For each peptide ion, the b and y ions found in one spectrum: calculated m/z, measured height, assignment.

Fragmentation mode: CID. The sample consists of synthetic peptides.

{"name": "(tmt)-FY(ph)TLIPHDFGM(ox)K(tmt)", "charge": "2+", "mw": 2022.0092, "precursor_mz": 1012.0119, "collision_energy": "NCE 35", "productMz": [376.2757, 377.2386, 580.3326, 620.2683, 721.3160, 722.3492, 727.4010, 824.3776, 834.4000, 842.4280, 947.4841, 1076.5397, 1181.5957, 1189.6237, 1296.6227, 1302.7078, 1403.7555, 1443.6912, 1647.7479], "I": [5, 3, 2, 2, 2, 2, 17, 2, 19, 4, 100, 74, 4, 5, 15, 2, 1, 2, 2], "ion": ["y1+", "b1+", "y3+", "b2+", "b3+", "b9++", "y4+", "b11++", "b4+", "y5+", "b5+", "y7+", "b7+", "y8+", "b8+", "y9+", "y10+", "b9+", "b11+"]}

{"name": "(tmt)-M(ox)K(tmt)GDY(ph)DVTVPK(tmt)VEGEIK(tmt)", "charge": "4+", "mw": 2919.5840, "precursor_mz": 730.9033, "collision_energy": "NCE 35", "productMz": [367.7354, 376.2757, 377.2056, 396.2461, 453.2867, 453.7596, 489.3598, 553.0148, 575.2744, 618.4024, 630.9000, 632.7879, 672.3671, 673.3594, 675.4238, 679.4264, 682.3221, 706.3822, 710.7094, 732.8459, 734.4635, 749.3964, 768.4036, 779.4844, 782.3801, 804.4664, 811.4178, 829.0187, 830.9066, 848.8025, 849.1124, 886.5321, 903.5349, 1008.0469, 1009.5355, 1059.0697, 1094.0712, 1357.8456], "I": [2, 9, 3, 2, 1, 17, 6, 1, 2, 3, 4, 21, 2, 4, 15, 41, 12, 100, 61, 1, 1, 7, 3, 16, 6, 6, 2, 36, 2, 12, 11, 4, 6, 22, 9, 1, 6, 3], "ion": ["b2++", "y1+", "b1+", "b3++", "y8+++", "b4++", "y2+", "y11+++", "b5++", "y3+", "y7++", "b6++", "y13+++", "b11+++", "y4+", "y8++", "b7++", "b12+++", "y14+++", "b8++", "b2+", "b13+++", "b14+++", "y10++", "b9++", "y5+", "b15+++", "y11++", "b10++", "y16+++", "b16+++", "y12++", "y6+", "y13++", "b11++", "b12++", "y15++", "y8+"]}

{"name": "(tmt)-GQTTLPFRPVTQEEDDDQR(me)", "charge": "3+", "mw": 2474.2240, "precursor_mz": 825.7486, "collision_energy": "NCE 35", "productMz": [317.1932, 432.2201, 547.2471, 565.8296, 617.3456, 662.2740, 663.8902, 714.4141, 730.4297, 751.3475, 778.4434, 791.3166, 842.9647, 873.4081, 907.4859, 964.9994, 974.5508, 980.4739, 1022.5129, 1030.9978, 1080.0264, 1130.6520, 1144.0557, 1345.5867], "I": [19, 3, 3, 4, 3, 1, 1, 1, 7, 1, 3, 2, 4, 3, 4, 16, 1, 1, 17, 1, 100, 1, 5, 2], "ion": ["y2+", "y3+", "y4+", "b8++", "b4+", "y5+", "b10++", "b11++", "b5+", "y12++", "b12++", "y6+", "b13++", "y14++", "b14++", "b15++", "b7+", "y16++", "b16++", "y17++", "b17++", "b8+", "b18++", "y11+"]}

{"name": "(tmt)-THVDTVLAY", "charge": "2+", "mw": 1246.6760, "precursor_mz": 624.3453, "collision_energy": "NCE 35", "productMz": [253.1183, 366.2024, 392.2136, 441.7478, 498.2898, 533.8083, 567.3452, 682.3721, 783.4199, 882.4882, 995.5723], "I": [2, 3, 6, 42, 92, 100, 2, 2, 2, 13, 5], "ion": ["y2+", "y3+", "b5++", "b6++", "b7++", "b8++", "b3+", "b4+", "b5+", "b6+", "b7+"]}

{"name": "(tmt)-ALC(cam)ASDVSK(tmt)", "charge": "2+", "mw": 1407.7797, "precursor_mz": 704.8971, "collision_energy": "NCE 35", "productMz": [301.2073, 376.2757, 414.2914, 463.3078, 554.7971, 562.3762, 574.3220, 645.3591, 677.4031, 732.3912, 764.4351, 835.4723, 847.4181, 946.4865, 995.5029, 1033.5186, 1108.5870], "I": [22, 17, 22, 27, 3, 90, 24, 17, 13, 10, 24, 26, 100, 22, 38, 11, 32], "ion": ["b1+", "y1+", "b2+", "y2+", "y8++", "y3+", "b3+", "b4+", "y4+", "b5+", "y5+", "y6+", "b6+", "b7+", "y7+", "b8+", "y8+"]}

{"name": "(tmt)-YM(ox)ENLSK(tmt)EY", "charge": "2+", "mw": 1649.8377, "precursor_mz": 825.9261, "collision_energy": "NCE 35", "productMz": [670.8679, 735.3892, 755.4137, 982.5406], "I": [33, 100, 33, 67], "ion": ["b7++", "b8++", "y4+", "y6+"]}

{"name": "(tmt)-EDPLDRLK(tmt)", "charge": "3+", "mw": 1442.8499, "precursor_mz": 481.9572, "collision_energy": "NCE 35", "productMz": [323.2341, 359.2128, 376.2757, 380.7476, 474.2397, 485.8160, 489.3598, 534.7980, 543.3295, 571.2925, 645.4609, 684.3766, 799.4035], "I": [22, 2, 9, 1, 60, 100, 6, 2, 2, 3, 4, 1, 4], "ion": ["y3++", "b1+", "y1+", "y4++", "b2+", "y6++", "y2+", "b7++", "y7++", "b3+", "y3+", "b4+", "b5+"]}